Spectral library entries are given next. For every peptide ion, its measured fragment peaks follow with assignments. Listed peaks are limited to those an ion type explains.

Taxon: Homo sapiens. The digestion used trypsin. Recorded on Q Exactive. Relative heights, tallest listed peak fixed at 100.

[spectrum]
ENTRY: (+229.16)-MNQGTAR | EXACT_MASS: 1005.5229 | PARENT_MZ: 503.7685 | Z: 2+
# mass	relative abundance	assignment
112.087	18	imm R-NH3
145.097	7	internal TA-CO
157.108	5	y1-H2O
158.092	50	y1-NH3
173.092	10	internal TA
175.119	100	y1
229.129	16	y2-NH3
230.170	99	whole tag
243.109	19	internal NQ
246.156	11	y2
300.130	7	internal NQG
333.215	27	a1
347.203	5	y3
361.210	38	b1
387.199	7	y4-NH3
404.224	14	y4
447.258	10	a2
475.253	57	b2
515.257	7	y5-NH3
532.284	10	y5
575.316	19	a3
603.312	25	b3
629.299	13	y6-NH3
632.336	6	a4
643.307	8	b4-NH3
646.326	25	y6
660.332	51	b4
733.385	23	a5
743.369	12	b5-H2O
744.356	6	b5-NH3
761.381	28	b5
Conf.: 0.99

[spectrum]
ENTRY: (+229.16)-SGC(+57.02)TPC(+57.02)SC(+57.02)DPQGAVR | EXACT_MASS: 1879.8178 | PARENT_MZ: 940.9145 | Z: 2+
# mass	relative abundance	assignment
158.092	4	y1-NH3
175.119	15	y1
198.123	3	internal PQ-CO
226.118	11	internal PQ
230.170	29	whole tag
257.124	3	internal QGA
258.090	3	internal PC(+57.02)
283.140	9	internal PQG
289.207	5	a1
317.202	5	b1
354.176	10	internal PQGA
374.223	3	b2
402.246	4	y4
506.259	11	a3
534.253	12	b3
607.306	16	a4
610.331	6	y6-NH3
620.180	8	internal PC(+57.02)SC(+57.02)D
627.355	100	y6
635.300	15	b4
892.383	5	b6
1246.530	8	y11
1254.473	13	b9
Conf.: 0.99

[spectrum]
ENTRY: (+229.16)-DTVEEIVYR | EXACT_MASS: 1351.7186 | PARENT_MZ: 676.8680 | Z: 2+
# mass	relative abundance	assignment
112.087	10	imm R-NH3
136.075	51	imm Y
158.092	28	y1-NH3
173.128	11	internal TV-CO
175.119	83	y1
201.123	14	internal TV
215.138	7	internal EI-CO
229.118	6	internal VE
230.170	74	whole tag
241.081	7	internal EE-H2O
243.133	6	internal EI
259.092	12	internal EE
321.155	23	y2-NH3
338.182	9	y2
345.196	44	b1
358.160	7	internal VEE
372.176	6	internal EEI
418.250	10	a2
437.250	7	y3
446.244	20	b2
459.207	6	internal TVEE
517.317	8	a3
545.314	22	b3
550.334	16	y4
646.361	7	a4
674.354	47	b4
679.375	14	y5
775.401	19	a5
803.395	100	b5
808.418	6	y6
888.483	8	a6
916.479	24	b6
1008.533	34	y8
1015.549	6	b7
Conf.: 0.99

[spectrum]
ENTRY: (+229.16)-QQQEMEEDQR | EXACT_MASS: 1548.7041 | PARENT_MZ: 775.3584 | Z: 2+
# mass	relative abundance	assignment
112.087	6	imm R-NH3
157.108	4	y1-H2O
158.092	11	y1-NH3
175.119	38	y1
230.170	100	whole tag
285.167	6	y2-H2O
286.150	12	y2-NH3
303.177	53	y2
330.233	7	a1
358.228	12	b1
486.284	6	b2
586.351	3	a3
614.344	7	b3
743.388	11	b4
874.432	3	b5
1003.473	3	b6
1247.542	4	b8
Conf.: 0.99

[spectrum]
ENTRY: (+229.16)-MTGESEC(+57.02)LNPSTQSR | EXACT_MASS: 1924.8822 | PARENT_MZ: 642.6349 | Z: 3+
# mass	relative abundance	assignment
133.043	31	imm C(cam)
157.097	7	internal PS-CO
158.092	19	y1-NH3
167.081	6	internal PS-H2O
175.119	44	y1
185.092	7	internal PS
199.071	12	internal ES-H2O
212.103	7	internal NP
217.081	6	internal ES
230.113	8	internal TQ
230.170	48	whole tag
262.151	12	y2
333.215	8	a1
361.211	21	b1
373.182	6	y3-NH3
390.209	7	y3
462.257	17	b2
491.256	16	y4
519.278	21	b3
578.288	22	y5
620.326	22	a4
648.321	65	b4
657.330	9	y6-H2O
658.315	9	y6-NH3
675.341	100	y6
707.357	10	a5
717.342	23	b5-H2O
735.352	34	b5
789.383	28	y7
836.400	25	a6
846.386	9	b6-H2O
864.395	47	b6
902.467	8	y8
1024.425	19	b7
Conf.: 0.99